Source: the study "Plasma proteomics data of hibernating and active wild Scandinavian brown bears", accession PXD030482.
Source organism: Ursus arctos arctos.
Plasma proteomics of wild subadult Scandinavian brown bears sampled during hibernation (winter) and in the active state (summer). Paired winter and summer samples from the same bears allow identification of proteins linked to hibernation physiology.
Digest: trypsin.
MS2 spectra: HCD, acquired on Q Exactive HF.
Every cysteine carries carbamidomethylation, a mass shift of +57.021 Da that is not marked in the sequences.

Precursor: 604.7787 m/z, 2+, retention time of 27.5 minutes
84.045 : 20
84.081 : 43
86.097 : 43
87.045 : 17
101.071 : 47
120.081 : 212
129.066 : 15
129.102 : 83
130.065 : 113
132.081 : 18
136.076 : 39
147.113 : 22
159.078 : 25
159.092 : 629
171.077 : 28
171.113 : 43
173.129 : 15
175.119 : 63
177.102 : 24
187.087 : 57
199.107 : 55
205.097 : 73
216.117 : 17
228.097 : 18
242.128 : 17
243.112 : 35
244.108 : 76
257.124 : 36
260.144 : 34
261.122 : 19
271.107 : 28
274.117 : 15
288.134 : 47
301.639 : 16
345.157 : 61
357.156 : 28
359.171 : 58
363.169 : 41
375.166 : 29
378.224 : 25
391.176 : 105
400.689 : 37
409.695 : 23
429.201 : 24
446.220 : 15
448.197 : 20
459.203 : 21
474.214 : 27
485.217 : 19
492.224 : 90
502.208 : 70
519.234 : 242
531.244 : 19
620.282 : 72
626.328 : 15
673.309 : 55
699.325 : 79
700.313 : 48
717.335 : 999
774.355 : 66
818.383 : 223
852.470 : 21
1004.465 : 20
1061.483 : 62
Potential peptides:
* FGWTPTPSCR | 0.99
Mods: only the fixed ones | Elemental formula: C54H77N15O15S | Monoisotopic mass: 1207.5444 Da | Matched intensity: 76% | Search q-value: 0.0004
Identified fragments: 120.081 is Imm-F; 159.092 is Imm-W; 171.113 is int. TP-CO; 175.119 is y1; 177.102 is a2; 187.087 is b2-H2O; 199.107 is int. TP; 205.097 is b2; 244.108 is int. GW; 288.134 is int. WT; 301.639 is y5-H2O²⁺; 345.157 is int. GWT; 359.171 is y6²⁺; 391.176 is b3; 400.689 is y7-H2O²⁺; 409.695 is y7²⁺; 474.214 is b4-H2O; 492.224 is b4; 502.208 is y4-NH3; 519.234 is y4; 531.244 is y9²⁺; 620.282 is y5; 699.325 is y6-H2O; 700.313 is y6-NH3; 717.335 is y6; 818.383 is y7; 1004.465 is y8; 1061.483 is y9